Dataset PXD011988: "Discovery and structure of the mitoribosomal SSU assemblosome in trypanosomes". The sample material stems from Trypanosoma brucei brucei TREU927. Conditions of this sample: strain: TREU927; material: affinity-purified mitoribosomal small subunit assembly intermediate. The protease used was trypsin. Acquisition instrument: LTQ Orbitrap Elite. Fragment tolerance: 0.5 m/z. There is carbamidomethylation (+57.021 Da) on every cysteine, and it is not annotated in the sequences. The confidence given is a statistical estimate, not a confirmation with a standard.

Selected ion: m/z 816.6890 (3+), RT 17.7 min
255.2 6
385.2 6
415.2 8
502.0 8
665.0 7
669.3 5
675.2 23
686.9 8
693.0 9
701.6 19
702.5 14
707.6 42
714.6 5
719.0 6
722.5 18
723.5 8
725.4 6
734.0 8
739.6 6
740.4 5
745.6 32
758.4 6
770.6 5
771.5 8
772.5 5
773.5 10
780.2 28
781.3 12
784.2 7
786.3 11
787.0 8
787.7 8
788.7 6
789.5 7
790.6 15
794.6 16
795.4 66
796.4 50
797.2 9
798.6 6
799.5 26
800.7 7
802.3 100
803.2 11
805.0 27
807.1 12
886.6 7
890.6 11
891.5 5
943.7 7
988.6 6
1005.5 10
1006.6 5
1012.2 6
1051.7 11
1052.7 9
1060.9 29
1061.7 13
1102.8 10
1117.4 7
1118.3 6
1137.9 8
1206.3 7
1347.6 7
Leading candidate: TLNPHNASEPTQDDTSTLSPER with a calcium ion in place of two protons (+37.947 Da); the site is not settled
Match confidence: probable
Lower-ranked matches: none
Protein's organism: Trypanosoma brucei
Peak identities:
b9^2+ 502.0
b12^2+ 665.0
y18^3+ or y12^2+ 675.2
y19^3+ 707.6
b13^2+ 722.5
y20^3+ 745.6
b14^2+ 780.2
y7 789.5
y14-18^2+ 798.6
y16^2+ 886.6
y8 890.6
y8 isotope 891.5
y17^2+ 943.7
y9-17 988.6
y9 1005.5
y9 isotope 1006.6
y18^2+ 1012.2
y19-18^2+ 1051.7
y19^2+ 1060.9
y20^2+ 1117.4
b21^2+ 1137.9